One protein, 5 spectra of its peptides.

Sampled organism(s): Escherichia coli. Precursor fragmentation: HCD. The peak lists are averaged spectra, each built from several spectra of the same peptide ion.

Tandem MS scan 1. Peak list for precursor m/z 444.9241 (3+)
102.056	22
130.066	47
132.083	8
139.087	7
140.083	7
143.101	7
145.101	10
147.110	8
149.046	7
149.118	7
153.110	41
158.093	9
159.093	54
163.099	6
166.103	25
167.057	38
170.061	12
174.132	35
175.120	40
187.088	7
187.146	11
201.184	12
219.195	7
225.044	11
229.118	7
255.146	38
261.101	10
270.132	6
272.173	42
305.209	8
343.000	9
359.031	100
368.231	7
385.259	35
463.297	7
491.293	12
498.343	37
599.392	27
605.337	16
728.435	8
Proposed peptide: [iTRAQ8plex]-WNETILPR [confident, 99%]
Peak labels:
ion	m/z
Imm-W	159.093
y2	272.173
y1	175.120
y2-NH3	255.146
y4	498.343
y3	385.259
y5	599.392
Imm-E	102.056
b2	605.337
b1	491.293
y1-NH3	158.093
y6	728.435
y3-NH3	368.231
a1	463.297

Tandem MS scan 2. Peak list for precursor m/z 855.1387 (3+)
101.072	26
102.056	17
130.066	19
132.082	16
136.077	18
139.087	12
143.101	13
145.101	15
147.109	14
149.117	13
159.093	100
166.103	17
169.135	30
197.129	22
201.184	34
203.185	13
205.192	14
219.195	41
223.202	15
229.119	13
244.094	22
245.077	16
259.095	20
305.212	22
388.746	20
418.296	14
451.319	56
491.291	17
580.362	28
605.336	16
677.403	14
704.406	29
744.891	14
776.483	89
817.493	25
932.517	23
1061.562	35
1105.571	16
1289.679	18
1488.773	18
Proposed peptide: [iTRAQ8plex]-WNVLDELDQAWLPVEK[iTRAQ8plex] [confident, 99%]
Peak labels:
ion	m/z
Imm-W	159.093
y4	776.483
y1	451.319
b6	1061.562
int PV-CO	169.135
b3	704.406
y2	580.362
Imm-Q	101.072
b4	817.493
b5	932.517
int PV	197.129
int DQ	244.094
tag ion	305.212
y4²⁺	388.746
b10	1488.773
b8	1289.679
b1	491.291
Imm-E	102.056
int DE	245.077
b2	605.336
int LD	229.119

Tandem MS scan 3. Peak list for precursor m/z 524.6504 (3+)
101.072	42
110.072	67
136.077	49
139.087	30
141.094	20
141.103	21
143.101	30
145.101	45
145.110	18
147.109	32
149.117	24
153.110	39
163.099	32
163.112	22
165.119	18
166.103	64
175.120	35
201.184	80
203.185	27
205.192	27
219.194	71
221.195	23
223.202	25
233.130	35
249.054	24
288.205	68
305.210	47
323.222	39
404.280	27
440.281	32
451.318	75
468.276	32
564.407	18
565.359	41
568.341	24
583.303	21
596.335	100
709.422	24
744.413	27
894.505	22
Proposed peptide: [iTRAQ8plex]-YGALQGLNK[iTRAQ8plex] [confident, 99%]
Peak labels:
ion	m/z
b3	596.335
y1	451.318
Imm-Y	136.077
tag ion	305.210
Imm-Q	101.072
y2	565.359
b1	468.276
a1	440.281
a3	568.341
b4	709.422
b6	894.505

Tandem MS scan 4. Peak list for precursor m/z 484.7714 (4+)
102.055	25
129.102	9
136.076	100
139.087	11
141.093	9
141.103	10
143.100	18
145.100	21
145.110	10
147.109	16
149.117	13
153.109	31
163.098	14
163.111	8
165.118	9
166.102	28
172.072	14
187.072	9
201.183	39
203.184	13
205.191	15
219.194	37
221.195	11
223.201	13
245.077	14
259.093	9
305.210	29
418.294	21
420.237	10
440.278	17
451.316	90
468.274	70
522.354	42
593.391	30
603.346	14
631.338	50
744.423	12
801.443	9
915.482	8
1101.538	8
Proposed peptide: [iTRAQ8plex]-YYLGNADEIAAK[iTRAQ8plex] [confident, 99%]
Peak labels:
ion	m/z
Imm-Y	136.076
y1	451.316
b1	468.274
b2	631.338
y2	522.354
y3	593.391
tag ion	305.210
Imm-E	102.055
a1	440.278
a2	603.346
int GN	172.072
int DE	245.077
b3	744.423
b4	801.443
int AD	187.072
b5	915.482

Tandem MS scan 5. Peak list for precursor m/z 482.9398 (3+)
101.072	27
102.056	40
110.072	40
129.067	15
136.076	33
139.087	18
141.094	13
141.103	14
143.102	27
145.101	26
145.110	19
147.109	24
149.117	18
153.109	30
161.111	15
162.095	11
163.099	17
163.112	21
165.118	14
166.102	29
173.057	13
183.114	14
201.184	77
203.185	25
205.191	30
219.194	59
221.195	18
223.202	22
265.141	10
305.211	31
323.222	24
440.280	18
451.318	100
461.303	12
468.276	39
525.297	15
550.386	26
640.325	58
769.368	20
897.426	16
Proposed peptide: [iTRAQ8plex]-YGDEQVK[iTRAQ8plex] [confident, 99%]
Peak labels:
ion	m/z
y1	451.318
b3	640.325
Imm-E	102.056
b1	468.276
Imm-Y	136.076
tag ion	305.211
Imm-Q	101.072
y2	550.386
b4	769.368
a1	440.280
b5	897.426
b2	525.297

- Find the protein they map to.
  2,3-bisphosphoglycerate-dependent phosphoglycerate mutase (gpmA, P62707).

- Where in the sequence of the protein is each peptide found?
  WNVLDELDQAWLPVEK (68-83), YGALQGLNK (92-100), YGDEQVK (107-113), WNETILPR (165-172), YYLGNADEIAAK (228-239).

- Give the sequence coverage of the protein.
  52 out of 250 residues (21%).